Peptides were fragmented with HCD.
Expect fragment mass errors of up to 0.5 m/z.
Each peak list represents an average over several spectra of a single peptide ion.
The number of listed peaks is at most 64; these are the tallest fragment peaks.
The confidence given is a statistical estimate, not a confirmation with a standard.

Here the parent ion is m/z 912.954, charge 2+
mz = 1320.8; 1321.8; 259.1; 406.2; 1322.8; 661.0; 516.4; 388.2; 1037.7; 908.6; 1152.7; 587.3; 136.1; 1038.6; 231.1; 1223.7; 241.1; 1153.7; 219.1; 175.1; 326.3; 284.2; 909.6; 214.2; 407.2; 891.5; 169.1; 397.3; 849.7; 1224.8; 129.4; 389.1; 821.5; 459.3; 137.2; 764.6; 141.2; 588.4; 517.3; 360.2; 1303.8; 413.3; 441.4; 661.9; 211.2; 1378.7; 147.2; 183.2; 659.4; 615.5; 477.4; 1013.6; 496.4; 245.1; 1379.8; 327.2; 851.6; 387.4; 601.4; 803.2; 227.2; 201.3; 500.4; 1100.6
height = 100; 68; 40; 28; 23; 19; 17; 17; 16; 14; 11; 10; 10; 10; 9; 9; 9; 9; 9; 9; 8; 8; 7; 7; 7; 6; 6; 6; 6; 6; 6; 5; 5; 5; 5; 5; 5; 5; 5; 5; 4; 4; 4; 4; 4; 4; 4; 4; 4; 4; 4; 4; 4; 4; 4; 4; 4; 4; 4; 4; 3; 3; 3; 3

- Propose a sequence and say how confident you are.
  {"EEFVPADEGSYTIIVR": "secure"}

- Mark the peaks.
  136.1 = immonium Y; 175.1 = y(1); 231.1 = a(2); 241.1 = b(2)-H2O; 259.1 = b(2); 387.4 = y(3); 388.2 = b(3)-H2O; 389.1 = b(3)-H2O 13C; 406.2 = b(3); 407.2 = b(3) 13C; 477.4 = a(4); 500.4 = y(4); 601.4 = y(5); 661.0 = y(12)++; 764.6 = y(6); 851.6 = y(7); 891.5 = y(8)-NH3; 908.6 = y(8); 909.6 = y(8) 13C; 1037.7 = y(9); 1038.6 = y(9) 13C; 1152.7 = y(10); 1153.7 = y(10) 13C; 1223.7 = y(11); 1224.8 = y(11) 13C; 1303.8 = y(12)-NH3; 1320.8 = y(12); 1321.8 = y(12) 13C

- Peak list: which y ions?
  y1, y3, y4, y5, y6, y7, y8, y9, y10, y11 and y12.

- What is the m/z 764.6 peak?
  m/z 764.6 = y(6); the last 6 residues (YTIIVR), charge 1+.